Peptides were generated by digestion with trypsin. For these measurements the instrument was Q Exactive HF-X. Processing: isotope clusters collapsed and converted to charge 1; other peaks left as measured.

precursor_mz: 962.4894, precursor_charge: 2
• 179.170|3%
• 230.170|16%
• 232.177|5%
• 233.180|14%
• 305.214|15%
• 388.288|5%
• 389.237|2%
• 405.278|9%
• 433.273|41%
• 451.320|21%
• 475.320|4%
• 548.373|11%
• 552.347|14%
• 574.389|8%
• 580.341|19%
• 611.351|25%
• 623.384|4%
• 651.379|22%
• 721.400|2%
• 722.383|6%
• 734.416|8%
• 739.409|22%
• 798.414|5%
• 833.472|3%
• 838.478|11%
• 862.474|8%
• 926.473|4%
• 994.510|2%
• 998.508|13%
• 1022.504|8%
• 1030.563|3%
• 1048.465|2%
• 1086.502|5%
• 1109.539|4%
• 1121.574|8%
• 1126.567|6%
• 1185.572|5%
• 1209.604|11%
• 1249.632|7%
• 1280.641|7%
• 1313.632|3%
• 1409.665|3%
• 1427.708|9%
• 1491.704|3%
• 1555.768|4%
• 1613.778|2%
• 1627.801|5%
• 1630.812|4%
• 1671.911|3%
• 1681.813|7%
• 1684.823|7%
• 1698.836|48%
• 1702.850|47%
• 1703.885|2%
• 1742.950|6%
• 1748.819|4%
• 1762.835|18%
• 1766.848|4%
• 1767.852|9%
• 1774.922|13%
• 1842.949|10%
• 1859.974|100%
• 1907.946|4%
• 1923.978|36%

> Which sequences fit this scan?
{"[TMTpro]-QFAM[Oxidation]QC[Carbamidomethyl]VQC[Carbamidomethyl]K[TMTpro]": "99%"}

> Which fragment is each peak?
433.273 (b1) | 1923.978 (prec) | 611.351 (y2) | 651.379 (b3) | 739.409 (y3) | 451.320 (y1) | 580.341 (b2) | 305.214 (cleaved tag) | 552.347 (a2) | 998.508 (y5) | 1209.604 (y7-CH4SO) | 838.478 (y4) | 1427.708 (y9-CH4SO) | 405.278 (a1) | 734.416 (b4-CH4SO) | 1121.574 (b7-CH4SO) | 1022.504 (b6-CH4SO) | 862.474 (b5-CH4SO) | 1249.632 (b8-CH4SO) | 1280.641 (y8-CH4SO) | 1126.567 (y6) | 722.383 (y3-NH3) | 798.414 (b4) | 1086.502 (b6) | 1185.572 (b7) | 623.384 (a3) | 926.473 (b5) | 1109.539 (y6-NH3) | 1491.704 (y9) | 1409.665 (b9-CH4SO) | 1313.632 (b8) | 721.400 (y3-H2O)

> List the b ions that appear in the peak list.
b1, b2, b3, b4, b5, b6, b7 and b8.

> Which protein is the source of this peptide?
Four and a half LIM domains protein 2 (FHL2, A0A9F2R1F9), residues 157 to 166.